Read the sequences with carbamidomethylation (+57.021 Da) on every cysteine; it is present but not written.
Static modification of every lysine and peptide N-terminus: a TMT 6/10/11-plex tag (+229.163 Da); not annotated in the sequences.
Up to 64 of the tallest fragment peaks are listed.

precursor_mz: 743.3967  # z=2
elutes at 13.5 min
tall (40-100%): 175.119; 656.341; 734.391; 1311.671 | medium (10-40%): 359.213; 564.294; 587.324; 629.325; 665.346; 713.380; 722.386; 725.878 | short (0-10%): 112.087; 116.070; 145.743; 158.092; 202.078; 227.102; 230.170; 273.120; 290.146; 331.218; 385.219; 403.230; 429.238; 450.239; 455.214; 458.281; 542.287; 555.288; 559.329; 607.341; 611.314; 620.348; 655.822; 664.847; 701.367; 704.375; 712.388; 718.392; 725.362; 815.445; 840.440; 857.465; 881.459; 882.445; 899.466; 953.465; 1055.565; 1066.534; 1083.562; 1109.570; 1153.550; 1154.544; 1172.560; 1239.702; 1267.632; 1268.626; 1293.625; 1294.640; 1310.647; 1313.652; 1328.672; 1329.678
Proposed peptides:
1. EVENRPEIDR (confident, 99%)
PTMs: only the fixed ones
Precursor mass error: +0.2 ppm
Intensity explained: 70%
Cleavages seen: 8 of 9
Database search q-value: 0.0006
Observed mass: 1484.779 Da
Peak labels: imm R-NH3 at 112.087, y(1)-NH3 at 158.092, y(1) at 175.119, internal-PE at 227.102, tag ion at 230.170, y(2)-NH3 at 273.120, y(2) at 290.146, a(1) at 331.218, b(1) at 359.213, y(3)-H2O at 385.219, y(3) at 403.230, b(5)^2 at 429.238, y(7)^2 at 450.239, internal-PEID at 455.214, b(2) at 458.281, b(7)^2 at 542.287, y(9)-H2O^2 at 555.288, a(3) at 559.329, y(9)^2 at 564.294, b(3) at 587.324, y(5)-H2O at 611.314, y(5) at 629.325, b(9)^2 at 656.341, b(4) at 701.367, precursor-H2O^2 at 734.391, b(5)-NH3 at 840.440, b(5) at 857.465, y(7)-H2O at 881.459, y(7)-NH3 at 882.445, y(7) at 899.466, a(7) at 1055.565, b(7)-NH3 at 1066.534, b(7) at 1083.562, y(9)-H2O at 1109.570, b(9)-NH3 at 1294.640, b(9) at 1311.671

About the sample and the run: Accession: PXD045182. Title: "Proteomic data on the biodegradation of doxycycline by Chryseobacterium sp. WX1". The origin of the sample is Chryseobacterium sp. P567. Conditions of this sample: strain: WX1; material: cells; time: 24 h; medium: doxycycline degradation medium. The digesting enzyme was trypsin. The instrument was Orbitrap Exploris 480, and the fragmentation method was HCD.